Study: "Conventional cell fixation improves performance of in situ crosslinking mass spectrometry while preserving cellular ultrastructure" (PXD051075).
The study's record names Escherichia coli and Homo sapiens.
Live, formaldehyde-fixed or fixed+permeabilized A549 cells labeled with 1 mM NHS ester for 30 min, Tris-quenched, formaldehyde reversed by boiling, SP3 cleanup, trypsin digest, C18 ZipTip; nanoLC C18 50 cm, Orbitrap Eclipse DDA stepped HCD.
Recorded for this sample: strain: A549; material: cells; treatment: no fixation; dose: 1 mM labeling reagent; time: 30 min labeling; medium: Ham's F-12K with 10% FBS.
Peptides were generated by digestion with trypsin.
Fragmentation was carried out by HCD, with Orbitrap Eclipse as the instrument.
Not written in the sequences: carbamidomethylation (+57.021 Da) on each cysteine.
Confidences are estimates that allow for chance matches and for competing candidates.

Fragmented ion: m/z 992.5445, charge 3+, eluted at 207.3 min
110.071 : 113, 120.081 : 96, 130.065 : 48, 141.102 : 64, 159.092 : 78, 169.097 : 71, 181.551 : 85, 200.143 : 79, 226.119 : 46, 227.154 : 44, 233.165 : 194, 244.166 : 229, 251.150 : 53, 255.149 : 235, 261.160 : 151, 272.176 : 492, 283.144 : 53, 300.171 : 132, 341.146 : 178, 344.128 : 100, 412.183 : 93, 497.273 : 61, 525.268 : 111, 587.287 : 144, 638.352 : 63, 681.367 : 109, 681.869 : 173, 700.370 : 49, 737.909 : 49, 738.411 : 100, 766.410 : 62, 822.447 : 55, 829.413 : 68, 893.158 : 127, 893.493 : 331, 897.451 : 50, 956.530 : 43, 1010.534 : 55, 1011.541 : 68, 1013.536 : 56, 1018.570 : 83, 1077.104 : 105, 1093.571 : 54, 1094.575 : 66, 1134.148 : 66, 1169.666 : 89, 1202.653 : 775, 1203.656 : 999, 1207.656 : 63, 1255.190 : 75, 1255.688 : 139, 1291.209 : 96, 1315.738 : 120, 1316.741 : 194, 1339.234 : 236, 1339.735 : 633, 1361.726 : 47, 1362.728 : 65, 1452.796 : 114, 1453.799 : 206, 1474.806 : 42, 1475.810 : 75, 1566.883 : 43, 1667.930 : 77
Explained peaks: no assignments
Leading candidate: no confident match
Measured neutral mass: 2974.612 Da